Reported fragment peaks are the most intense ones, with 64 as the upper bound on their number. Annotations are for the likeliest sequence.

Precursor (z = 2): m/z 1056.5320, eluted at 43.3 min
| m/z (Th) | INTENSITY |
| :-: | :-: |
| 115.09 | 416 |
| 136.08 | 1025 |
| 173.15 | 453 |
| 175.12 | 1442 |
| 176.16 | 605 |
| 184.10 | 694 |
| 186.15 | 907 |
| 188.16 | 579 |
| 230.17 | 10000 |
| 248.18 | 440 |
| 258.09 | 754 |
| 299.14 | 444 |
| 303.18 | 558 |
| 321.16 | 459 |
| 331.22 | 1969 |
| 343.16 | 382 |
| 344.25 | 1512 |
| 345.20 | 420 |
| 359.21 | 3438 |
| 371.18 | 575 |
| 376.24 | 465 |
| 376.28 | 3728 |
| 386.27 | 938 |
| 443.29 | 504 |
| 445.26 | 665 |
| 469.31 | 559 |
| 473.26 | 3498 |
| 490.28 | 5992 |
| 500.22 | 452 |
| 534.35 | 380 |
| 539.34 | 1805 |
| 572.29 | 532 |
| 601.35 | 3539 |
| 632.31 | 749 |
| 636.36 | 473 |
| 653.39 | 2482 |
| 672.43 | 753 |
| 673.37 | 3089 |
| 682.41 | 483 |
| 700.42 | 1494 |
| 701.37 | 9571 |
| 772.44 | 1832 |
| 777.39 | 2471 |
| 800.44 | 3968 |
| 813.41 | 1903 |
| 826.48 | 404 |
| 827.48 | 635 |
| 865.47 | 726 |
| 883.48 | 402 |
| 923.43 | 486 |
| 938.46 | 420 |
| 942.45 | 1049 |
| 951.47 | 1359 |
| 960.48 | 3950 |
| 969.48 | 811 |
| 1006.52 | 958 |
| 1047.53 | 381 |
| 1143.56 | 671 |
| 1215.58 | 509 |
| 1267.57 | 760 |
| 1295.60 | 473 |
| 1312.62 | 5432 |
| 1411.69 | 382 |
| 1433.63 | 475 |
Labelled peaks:
376.28: y(1) +K(tmt)
539.34: y(2) +Y
813.41: y(4) +C(cam)N
942.45: y(5) +E
1215.58: y(7) +C(cam)L
1312.62: y(8) +P
1411.69: y(9) +V
359.21: b(1) +(tmt)-E
473.26: b(2) +N
701.37: b(3) +K(succ)
800.44: b(4) +V
636.36: y(3)-NH3
1295.60: y(8)-NH3
331.22: a(1)
445.26: a(2)
673.37: a(3)
772.44: a(4)
1047.53: prec-H2O^2+
258.09: internal PC(cam)
343.16: internal NK(succ)
371.18: internal PC(cam)L
500.22: internal PC(cam)LE
136.08: imm. Y
230.17: tag ion
Leading candidate: (tmt)-ENK(succ)VPC(cam)LEC(cam)NYK(tmt)
Certainty: 90%
Runners-up: none in contention
Modifications: a TMT 6/10/11-plex tag on the N-terminus, succinylation on K3, carbamidomethylation on C6, carbamidomethylation on C9 and a TMT 6/10/11-plex tag on K12 | Chemical formula: C85[13C]8H148N20[15N]2O29S2 | Theoretical neutral mass: 2111.0433 Da | Bonds covered: 9 of 11 | Observed mass: 2111.049 Da | Residues whose order the peaks leave open: C6-L7, C9-N10

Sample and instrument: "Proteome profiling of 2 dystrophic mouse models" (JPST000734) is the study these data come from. In terms of species, the sample is from Mus musculus. Sample details: strain: C57BL/6 background; material: tibialis anterior muscle; health: mixed: healthy and Duchenne muscular dystrophy models; time: 16 weeks of age; multiplexed genotypes: wild type, mdx, mdx52 (3 mice each); fraction: IEF fraction 33. Cleavage enzyme: trypsin. Acquisition: HCD on Q Exactive.